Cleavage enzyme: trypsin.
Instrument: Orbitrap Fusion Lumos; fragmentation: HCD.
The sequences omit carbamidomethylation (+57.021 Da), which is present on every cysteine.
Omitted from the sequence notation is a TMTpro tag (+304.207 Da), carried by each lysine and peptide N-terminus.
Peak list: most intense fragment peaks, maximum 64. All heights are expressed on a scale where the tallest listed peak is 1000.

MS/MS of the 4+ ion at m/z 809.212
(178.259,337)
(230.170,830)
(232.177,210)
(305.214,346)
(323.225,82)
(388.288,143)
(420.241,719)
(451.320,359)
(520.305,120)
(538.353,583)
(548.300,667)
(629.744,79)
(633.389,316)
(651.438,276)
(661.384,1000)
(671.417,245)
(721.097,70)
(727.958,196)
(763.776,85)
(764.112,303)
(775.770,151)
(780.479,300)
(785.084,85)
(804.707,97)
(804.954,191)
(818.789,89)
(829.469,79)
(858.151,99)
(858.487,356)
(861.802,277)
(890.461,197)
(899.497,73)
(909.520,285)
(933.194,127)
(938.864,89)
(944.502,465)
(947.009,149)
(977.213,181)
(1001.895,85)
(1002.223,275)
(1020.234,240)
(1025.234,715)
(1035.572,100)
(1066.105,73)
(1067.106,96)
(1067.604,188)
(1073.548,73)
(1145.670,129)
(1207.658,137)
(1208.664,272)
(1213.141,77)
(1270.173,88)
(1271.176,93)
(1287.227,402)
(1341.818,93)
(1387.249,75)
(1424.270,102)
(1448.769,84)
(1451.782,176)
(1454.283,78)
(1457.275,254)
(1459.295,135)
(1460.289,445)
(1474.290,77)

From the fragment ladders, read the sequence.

The neutral mass of the precursor (m/z 809.212, 4+) is 3232.819 Da.

y ladder as read from the C-terminus, with water plus a proton (19.018) as the base:
y1 451.320: +432.302 = K(+304.21)
y2 538.353: +87.033 = S
y3 651.438: +113.085 = L/I
y4 780.479: +129.041 = E
y5 909.520: +129.041 = E
y6 1341.818: +432.298 = K(+304.21)
Going from the last y ion to the whole peptide (MH+): 1892.01 = unidentified residues

b series | from N-terminus | start H+ (1.007):
b1 420.241: +419.234 = D with the terminal +304.21
b2 548.300: +128.059 = Q
b3 661.384: +113.084 = L/I
b5 829.469: +168.085 = a gap that may be A + P (this step gives no order)
b6 944.502: +115.033 = D
b7 1073.548: +129.046 = E

Across the two ladders, b 1073.548 to the complement of y 1341.818: 819.47 = unidentified residues

Sequence with mass gaps: DQL(168.085 Da)DE(819.47 Da)KEELSK. I and L are not distinguished.

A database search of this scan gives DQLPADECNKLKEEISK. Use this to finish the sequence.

168.085 = PA (calculated 168.090)
819.47 = C(cam)NK(tmtpro)L (calculated 819.460)
Peptide mass: 3232.812 Da (calculated).

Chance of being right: 99%
Labelled peaks:
  661.384 b(3)
  420.241 b(1)
  548.300 b(2)
  538.353 y(2)
  944.502 b(6)
  1287.227 y(14)++
  451.320 y(1)
  858.487 y(14)+++
  305.214 cleaved tag
  633.389 a(3)
  764.112 y(11)+++
  780.479 y(4)
  909.520 y(5)
  861.802 b(14)+++
  651.438 y(3)
  671.417 y(6)++
  890.461 b(10)++
  727.958 y(7)++
  804.954 p-NH3++++
  775.770 b(12)+++
  947.009 b(11)++
  1145.670 y(11)++
  520.305 a(2)
  804.707 p-H2O++++
  1341.818 y(6)
  938.864 y(16)+++
  818.789 b(13)+++
  629.744 y(8)+++
  829.469 b(5)
  899.497 b(15)+++
  1073.548 b(7)
  721.097 y(10)+++